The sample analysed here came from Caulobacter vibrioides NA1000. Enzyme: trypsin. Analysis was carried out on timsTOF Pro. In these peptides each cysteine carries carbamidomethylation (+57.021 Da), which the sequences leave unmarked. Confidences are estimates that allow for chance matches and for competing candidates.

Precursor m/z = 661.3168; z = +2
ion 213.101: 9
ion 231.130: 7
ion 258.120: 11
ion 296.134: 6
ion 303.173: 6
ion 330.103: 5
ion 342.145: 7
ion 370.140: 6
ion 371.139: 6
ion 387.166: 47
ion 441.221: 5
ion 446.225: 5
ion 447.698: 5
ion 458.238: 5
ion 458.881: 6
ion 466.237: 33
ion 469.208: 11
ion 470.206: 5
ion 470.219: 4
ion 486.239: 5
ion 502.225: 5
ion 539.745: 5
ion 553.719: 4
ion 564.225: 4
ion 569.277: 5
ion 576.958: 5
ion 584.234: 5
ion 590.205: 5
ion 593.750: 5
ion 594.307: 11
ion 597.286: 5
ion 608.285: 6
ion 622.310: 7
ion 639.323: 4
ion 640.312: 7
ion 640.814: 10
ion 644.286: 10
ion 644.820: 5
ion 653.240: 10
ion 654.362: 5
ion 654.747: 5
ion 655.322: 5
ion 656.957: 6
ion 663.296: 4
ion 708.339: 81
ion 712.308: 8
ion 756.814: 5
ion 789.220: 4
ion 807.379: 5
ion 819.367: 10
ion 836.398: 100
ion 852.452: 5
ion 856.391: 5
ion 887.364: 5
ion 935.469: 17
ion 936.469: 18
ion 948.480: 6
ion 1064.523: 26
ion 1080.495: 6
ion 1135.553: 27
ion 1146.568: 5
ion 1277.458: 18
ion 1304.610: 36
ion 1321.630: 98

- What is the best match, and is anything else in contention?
  1. WAEVQNQYQR - almost certain

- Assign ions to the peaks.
  258.120: b(2)
303.173: y(2)
387.166: b(3)
458.238: a(4)
466.237: y(3)
486.239: b(4)
594.307: y(4)
708.339: y(5)
819.367: y(6)-NH3
836.398: y(6)
856.391: b(7)
935.469: y(7)
936.469: y(7) 13C
1064.523: y(8)
1135.553: y(9)
1321.630: prec